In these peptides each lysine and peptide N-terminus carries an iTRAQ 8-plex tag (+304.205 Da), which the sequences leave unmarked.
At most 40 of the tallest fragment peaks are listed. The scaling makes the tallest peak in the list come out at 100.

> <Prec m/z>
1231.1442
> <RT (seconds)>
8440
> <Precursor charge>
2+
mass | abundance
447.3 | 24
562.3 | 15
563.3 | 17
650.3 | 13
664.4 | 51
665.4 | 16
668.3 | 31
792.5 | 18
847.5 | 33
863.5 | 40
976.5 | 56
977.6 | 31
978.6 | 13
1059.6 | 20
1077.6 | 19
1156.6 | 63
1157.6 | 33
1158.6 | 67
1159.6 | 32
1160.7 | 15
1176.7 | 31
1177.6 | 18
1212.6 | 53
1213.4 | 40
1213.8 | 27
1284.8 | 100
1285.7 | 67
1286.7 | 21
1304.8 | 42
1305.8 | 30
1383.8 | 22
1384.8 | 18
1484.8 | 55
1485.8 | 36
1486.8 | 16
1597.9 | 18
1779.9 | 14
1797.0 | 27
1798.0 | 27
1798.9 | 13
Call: IMDQAITVGAPVIGLN[+0.9840]DSGGAR selected as M+1 - strong, 85%
Mods: deamidation on N16
Matched intensity: 78%
Protein match: Propionyl-CoA carboxylase beta chain, mitochondrial (PCCB, P05166)
Position in protein: 144-165
Annotated peaks:
| m/z | ion |
|---|---|
| 447.3 | y5+ |
| 562.3 | y6+ |
| 664.4 | b3+ |
| 665.4 | b3+ 13C |
| 792.5 | b4+ |
| 847.5 | y9+ |
| 863.5 | b5+ |
| 976.5 | b6+ |
| 977.6 | b6+ 13C |
| 1059.6 | b7-H2O+ or y11+ |
| 1077.6 | b7+ |
| 1156.6 | y12+ |
| 1157.6 | y12+ 13C |
| 1158.6 | b8-H2O+ |
| 1159.6 | b8-H2O+ 13C |
| 1176.7 | b8+ |
| 1177.6 | b8+ 13C |
| 1284.8 | y14+ |
| 1285.7 | y14+ 13C |
| 1304.8 | b10+ |
| 1305.8 | b10+ 13C |
| 1383.8 | y15+ or b11-H2O+ |
| 1484.8 | y16+ |
| 1485.8 | y16+ 13C |
| 1597.9 | y17+ |
| 1779.9 | y19-NH3+ |
| 1797.0 | y19+ |
| 1798.0 | y19+ 13C |

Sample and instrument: The sample was sourced from Homo sapiens. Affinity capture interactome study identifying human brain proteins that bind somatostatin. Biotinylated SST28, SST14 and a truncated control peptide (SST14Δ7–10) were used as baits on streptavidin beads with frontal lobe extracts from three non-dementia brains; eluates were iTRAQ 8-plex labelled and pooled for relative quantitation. Sample details: material: brain frontal lobe extract; clinical group: non-dementia postmortem; extract: streptavidin affinity capture eluate with biotinylated somatostatin peptide baits; mixed baits: SST28, SST14, SST14Δ7–10 control. The peptides result from digestion with trypsin. The mass spectrometer used was Orbitrap Fusion ETD, with CID as the fragmentation method. Fragment masses are of low resolution, good to about 0.5 m/z.